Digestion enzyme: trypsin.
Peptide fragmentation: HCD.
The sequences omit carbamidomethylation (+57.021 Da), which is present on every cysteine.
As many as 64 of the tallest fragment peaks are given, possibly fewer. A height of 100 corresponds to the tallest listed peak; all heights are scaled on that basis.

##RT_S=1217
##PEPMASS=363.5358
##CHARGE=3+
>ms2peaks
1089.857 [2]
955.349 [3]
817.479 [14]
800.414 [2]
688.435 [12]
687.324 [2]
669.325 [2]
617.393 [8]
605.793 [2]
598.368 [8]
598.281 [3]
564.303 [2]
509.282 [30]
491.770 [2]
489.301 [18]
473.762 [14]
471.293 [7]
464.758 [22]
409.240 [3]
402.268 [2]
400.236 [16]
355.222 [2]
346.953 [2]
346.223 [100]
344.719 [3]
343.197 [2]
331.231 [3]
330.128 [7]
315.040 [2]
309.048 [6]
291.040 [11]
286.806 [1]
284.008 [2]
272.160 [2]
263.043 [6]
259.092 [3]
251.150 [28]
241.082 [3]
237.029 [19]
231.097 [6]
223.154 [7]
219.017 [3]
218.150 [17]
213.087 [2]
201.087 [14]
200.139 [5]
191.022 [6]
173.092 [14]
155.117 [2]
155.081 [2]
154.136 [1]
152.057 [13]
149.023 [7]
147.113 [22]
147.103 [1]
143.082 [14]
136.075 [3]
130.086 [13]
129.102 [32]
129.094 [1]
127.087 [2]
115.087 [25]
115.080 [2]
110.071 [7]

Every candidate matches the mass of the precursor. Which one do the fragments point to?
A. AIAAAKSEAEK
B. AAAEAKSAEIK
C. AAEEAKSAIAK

Select C (AAEEAKSAIAK).

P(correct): 0.99
Peak labels: y1 at 147.11, y2 at 218.15, y3 at 331.23, y4 at 402.27, y5 at 489.30, y6 at 617.39, y7 at 688.44, y7++ at 344.72, y8 at 817.48, y8++ at 409.24, y9++ at 473.76, y10++ at 509.28, b2 at 143.08, b7 at 687.32, y1-H2O at 129.10, y1-NH3 at 130.09, y2-H2O at 200.14, y5-H2O at 471.29, y8-H2O++ at 400.24, y9-H2O++ at 464.76, b7-H2O at 669.33, a2 at 115.09, int. AE-CO at 173.09, int. AE at 201.09, int. EE-CO at 231.10, int. EE-H2O at 241.08, int. EE at 259.09, int. SAI at 272.16, int. AEE at 330.13, int. SAIA at 343.20